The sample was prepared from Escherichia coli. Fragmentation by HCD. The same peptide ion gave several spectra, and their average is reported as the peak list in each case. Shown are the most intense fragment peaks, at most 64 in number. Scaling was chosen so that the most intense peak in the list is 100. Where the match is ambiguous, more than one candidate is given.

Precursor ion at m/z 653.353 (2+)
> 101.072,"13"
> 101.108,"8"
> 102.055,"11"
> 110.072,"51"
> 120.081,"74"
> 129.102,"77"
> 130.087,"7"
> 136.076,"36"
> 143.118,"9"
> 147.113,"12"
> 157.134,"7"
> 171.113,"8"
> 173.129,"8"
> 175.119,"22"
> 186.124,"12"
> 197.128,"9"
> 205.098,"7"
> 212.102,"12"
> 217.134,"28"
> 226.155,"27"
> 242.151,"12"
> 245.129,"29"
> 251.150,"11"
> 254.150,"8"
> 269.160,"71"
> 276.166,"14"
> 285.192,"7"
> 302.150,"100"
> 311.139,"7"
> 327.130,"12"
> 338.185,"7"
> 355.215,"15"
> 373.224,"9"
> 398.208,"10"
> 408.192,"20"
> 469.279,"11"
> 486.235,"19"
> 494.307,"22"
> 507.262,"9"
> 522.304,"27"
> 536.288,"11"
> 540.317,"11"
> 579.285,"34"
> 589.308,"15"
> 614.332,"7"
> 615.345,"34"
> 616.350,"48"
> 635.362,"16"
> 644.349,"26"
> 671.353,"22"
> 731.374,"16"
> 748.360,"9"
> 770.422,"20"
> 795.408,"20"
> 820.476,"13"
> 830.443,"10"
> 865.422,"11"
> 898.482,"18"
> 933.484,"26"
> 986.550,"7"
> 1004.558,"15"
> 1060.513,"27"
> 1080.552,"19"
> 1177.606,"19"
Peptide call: KPFYVGKPSPW
Reliability: almost certain
Also possible: n/a
PTMs: none; Molecular formula: C66H92N14O14; Backbone bonds with an ion: 9 of 10; Source protein: Ribonucleotide monophosphatase NagD (nagD, P0AF24); Protein positions: 170-180
Peak annotations: y1 at 205.10; y2 at 302.15; y4 at 486.24; y5 at 614.33; y6 at 671.35; y7 at 770.42; y8 at 933.48; y9 at 1080.55; y10 at 1177.61; y10 2+ at 589.31; b2 at 226.16; b3 at 373.22; b4 at 536.29; b5 at 635.36; b7 at 820.48; b9 at 1004.56; b3-H2O at 355.22; b9-H2O at 986.55; a1 at 101.11; precursor-H2O 2+ at 644.35; int VGK at 285.19; int PFY at 408.19; int PFYV at 507.26; imm(F) at 120.08; imm(Y) at 136.08